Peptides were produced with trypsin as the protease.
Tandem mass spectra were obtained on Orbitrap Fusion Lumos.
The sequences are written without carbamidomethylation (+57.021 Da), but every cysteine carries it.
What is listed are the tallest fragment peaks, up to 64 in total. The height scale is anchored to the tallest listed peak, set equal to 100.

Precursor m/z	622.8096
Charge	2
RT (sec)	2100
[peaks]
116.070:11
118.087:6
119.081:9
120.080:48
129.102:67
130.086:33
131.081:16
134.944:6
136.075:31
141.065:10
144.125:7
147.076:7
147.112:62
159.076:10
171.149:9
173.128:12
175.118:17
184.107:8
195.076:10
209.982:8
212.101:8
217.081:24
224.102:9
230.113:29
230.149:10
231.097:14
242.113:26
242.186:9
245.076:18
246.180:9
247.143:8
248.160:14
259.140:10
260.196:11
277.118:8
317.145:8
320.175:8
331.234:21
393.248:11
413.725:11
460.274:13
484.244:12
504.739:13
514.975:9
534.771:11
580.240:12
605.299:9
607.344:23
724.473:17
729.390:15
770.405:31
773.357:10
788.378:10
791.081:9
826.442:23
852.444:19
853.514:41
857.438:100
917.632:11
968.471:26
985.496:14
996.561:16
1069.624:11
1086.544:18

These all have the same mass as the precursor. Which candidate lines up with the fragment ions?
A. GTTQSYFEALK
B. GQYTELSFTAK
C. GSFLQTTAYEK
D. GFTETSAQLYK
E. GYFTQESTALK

A.

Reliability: near certain
Peak labels: F immonium at 120.080, y1-H2O at 129.102, y1-NH3 at 130.086, a2 at 131.081, Y immonium at 136.075, b2-H2O at 141.065, y1 at 147.112, b2 at 159.076, internal TQ-H2O at 212.101, internal TQ at 230.113, b3-H2O at 242.113, y2-H2O at 242.186, y2 at 260.196, internal FE at 277.118, internal TQS at 317.145, y3 at 331.234, y4 at 460.274, y8-H2O++ at 484.244, y9-H2O++ at 534.771, y5 at 607.344, y6 at 770.405, y7 at 857.438, y8-NH3 at 968.471, y8 at 985.496, y9 at 1086.544